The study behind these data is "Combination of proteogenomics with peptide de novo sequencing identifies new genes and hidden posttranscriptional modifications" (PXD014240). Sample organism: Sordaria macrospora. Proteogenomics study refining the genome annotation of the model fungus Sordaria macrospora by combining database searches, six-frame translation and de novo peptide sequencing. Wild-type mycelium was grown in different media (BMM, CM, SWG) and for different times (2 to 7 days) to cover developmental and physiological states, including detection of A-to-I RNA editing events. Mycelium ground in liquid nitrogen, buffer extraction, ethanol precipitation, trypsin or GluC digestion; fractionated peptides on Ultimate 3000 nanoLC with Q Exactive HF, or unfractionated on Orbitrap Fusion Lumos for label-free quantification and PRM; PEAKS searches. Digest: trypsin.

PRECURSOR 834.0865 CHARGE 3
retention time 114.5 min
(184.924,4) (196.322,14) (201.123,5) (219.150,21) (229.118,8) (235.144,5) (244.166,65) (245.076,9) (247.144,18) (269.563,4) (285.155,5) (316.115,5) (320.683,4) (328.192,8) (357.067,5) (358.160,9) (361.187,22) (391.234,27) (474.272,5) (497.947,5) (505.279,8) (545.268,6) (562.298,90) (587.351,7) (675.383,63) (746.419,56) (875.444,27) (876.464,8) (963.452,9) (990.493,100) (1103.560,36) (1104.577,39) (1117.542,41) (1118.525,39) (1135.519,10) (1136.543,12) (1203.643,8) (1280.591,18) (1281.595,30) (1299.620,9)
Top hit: FVNLLM(ox)NDATYVLDEALGNFPK (confidence 0.99)
Mods: oxidation on M6 | Molecular formula: C114H174N26O35S | Mass error: +0.8 ppm | Bonds covered: 12 of 21 | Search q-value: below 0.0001 | Protein: U-box domain-containing protein (SMACR_04077, A0A8S8ZK50) | Location: 798-819 | Organism: Sordaria macrospora | Residues the ladder does not order: F1-V2, M6-D8, A9-L13, D14-E15, P21-K22
Fragment assignments:
mz,ion
244.166,y2
391.234,y3
505.279,y4
562.298,y5
675.383,y6
746.419,y7
990.493,y9
247.144,b2
361.187,b3
474.272,b4
587.351,b5
963.452,b8
545.268,y5-NH3
1117.542,b10-H2O
1118.525,b10-NH3
1280.591,b11-H2O
219.150,a2
201.123,int. LD-CO
229.118,int. LD
245.076,int. DE
285.155,int. LGN
316.115,int. DEA
358.160,int. LDE